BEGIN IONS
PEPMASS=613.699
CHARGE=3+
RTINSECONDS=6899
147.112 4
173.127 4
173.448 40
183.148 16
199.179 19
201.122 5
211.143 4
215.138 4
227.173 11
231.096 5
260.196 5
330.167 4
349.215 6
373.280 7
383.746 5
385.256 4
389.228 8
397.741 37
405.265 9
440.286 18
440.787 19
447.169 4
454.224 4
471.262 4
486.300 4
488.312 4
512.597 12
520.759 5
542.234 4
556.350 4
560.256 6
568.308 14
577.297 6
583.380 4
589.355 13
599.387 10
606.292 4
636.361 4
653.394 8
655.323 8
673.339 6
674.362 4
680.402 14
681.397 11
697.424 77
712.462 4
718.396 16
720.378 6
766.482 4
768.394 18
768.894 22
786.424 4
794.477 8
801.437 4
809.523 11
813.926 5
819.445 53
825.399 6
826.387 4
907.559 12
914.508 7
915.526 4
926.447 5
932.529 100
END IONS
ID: ILKVENPILTETDLLK
Certainty: near certain
Mods: none | Calculated monoisotopic mass: 1838.0765 Da | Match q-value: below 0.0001
Marked peaks: 147.11 [y1], 260.20 [y2], 373.28 [y3], 488.31 [y4], 589.36 [y5], 718.40 [y6], 819.45 [y7], 932.53 [y8], 227.17 [b2], 583.38 [b5], 697.42 [b6], 349.22 [b6 2+], 794.48 [b7], 397.74 [b7 2+], 907.56 [b8], 801.44 [y7-H2O], 680.40 [b6-NH3], 389.23 [b7-NH3 2+], 199.18 [a2], 766.48 [a7], 183.15 [int. PI-CO], 211.14 [int. PI], 215.14 [int. LT], 231.10 [int. TE], 330.17 [int. TDL], 447.17 [int. TETD]

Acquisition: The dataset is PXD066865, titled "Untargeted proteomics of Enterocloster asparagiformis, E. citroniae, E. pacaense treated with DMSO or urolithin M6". Digestion of the proteins employed trypsin. Data were collected on Orbitrap Fusion.